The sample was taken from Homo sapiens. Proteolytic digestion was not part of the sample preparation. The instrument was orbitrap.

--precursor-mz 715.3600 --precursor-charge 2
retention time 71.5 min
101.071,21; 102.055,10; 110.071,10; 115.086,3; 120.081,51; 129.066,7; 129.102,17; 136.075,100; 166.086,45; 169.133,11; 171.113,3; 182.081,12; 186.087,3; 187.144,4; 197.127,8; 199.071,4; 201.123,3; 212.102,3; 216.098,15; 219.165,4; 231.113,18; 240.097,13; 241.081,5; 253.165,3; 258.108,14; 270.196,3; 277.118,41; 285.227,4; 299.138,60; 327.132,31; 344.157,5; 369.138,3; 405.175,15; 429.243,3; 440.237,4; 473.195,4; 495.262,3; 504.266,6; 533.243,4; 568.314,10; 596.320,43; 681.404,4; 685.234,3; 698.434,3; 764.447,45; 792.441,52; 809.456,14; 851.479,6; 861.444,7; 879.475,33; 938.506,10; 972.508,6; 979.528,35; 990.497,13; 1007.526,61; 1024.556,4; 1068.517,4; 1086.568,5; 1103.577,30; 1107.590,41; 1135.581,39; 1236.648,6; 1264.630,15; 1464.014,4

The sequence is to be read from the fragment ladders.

Charge 2+ and m/z 715.3600 put the neutral mass of the precursor at 1428.705 Da.

From a start of water plus a proton (19.018), the y ions read from the C-terminal end:
y1 166.086: +147.068 = F
y 990.497: +824.411 = a stretch of undetermined residues
y 1103.577: +113.080 = L/I
Step from the final y ion to the whole peptide (MH+): 326.14 = a gap consistent with Y + Y

b series, N-terminal end first, starting from the mass of a proton (1.007):
b2 327.132: +326.125 = a gap consistent with Y + Y
b4 596.320: +269.188 = perhaps L/I + R (order unknown)
b6 792.441: +196.121 = perhaps P + V (order unknown)
b7 879.475: +87.034 = S
b8 1007.526: +128.051 = Q
b9 1135.581: +128.055 = Q
b10 1264.630: +129.049 = E
From the final b ion to the full peptide (MH+, water subtracted): 147.07 = F

Joining the ladders at b 596.320 and y 990.497: 156.10 = R

The steps fix <326.125>LR<196.121>SQQEF, where a mass stands for residues that they leave open. Leu and Ile weigh the same, so both are written L.

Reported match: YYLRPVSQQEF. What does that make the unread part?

326.125: YY, 326.127 by calculation
196.121: PV, 196.121 by calculation
Calculated mass 1428.704 Da; observed 1428.705 Da.

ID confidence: 99%
Assigned peaks: 101.071 [immonium Q], 102.055 [immonium E], 120.081 [immonium F], 136.075 [immonium Y], 166.086 [y1], 169.133 [internal PV-CO], 197.127 [internal PV], 216.098 [internal SQ], 240.097 [internal QE-H2O], 258.108 [internal QE], 277.118 [y2-H2O], 299.138 [a2], 327.132 [b2], 344.157 [internal SQQ], 405.175 [y3-H2O], 440.237 [b7++], 473.195 [internal SQQE], 495.262 [b8-H2O++], 504.266 [b8++], 596.320 [b4], 764.447 [a6], 792.441 [b6], 851.479 [a7], 879.475 [b7], 979.528 [a8], 990.497 [y8], 1007.526 [b8], 1086.568 [y9-NH3], 1103.577 [y9], 1107.590 [a9], 1135.581 [b9], 1264.630 [b10]